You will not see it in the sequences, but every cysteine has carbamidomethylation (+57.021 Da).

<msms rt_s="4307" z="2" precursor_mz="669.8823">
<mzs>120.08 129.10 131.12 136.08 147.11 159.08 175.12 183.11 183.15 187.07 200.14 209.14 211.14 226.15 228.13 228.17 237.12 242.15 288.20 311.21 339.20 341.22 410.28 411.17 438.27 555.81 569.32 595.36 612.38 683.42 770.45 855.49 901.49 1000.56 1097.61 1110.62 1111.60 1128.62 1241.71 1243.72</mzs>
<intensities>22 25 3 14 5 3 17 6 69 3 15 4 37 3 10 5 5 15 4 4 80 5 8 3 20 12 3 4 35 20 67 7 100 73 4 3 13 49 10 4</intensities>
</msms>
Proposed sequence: PLQVMSAPNLLR (firm, 99%)
Modifications: none | Intensity explained: 86% | Peptide ends: one end was not made by the enzyme
Interpreted peaks: 901.49 y8; 339.20 b3; 1000.56 y9; 183.15 a2; 770.45 y7; 1128.62 y10; 211.14 b2; 612.38 y5; 438.27 b4; 683.42 y6; 175.12 y1; 242.15 int LQ; 200.14 int QV-CO; 1111.60 y10-NH3; 555.81 y10-H2O(2+); 228.13 int QV; 1241.71 y11; 410.28 a4; 341.22 int LQV; 595.36 y5-NH3; 311.21 a3; 288.20 y2; 159.08 int SA; 569.32 b5; 1110.62 y10-H2O

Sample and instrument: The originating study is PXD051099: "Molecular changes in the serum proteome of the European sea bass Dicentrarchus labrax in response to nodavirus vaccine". The specimen is from Dicentrarchus labrax. Conditions of this sample: material: blood serum. Proteins were subjected to digestion with trypsin. Measurements were performed with Orbitrap Exploris 480 as the instrument.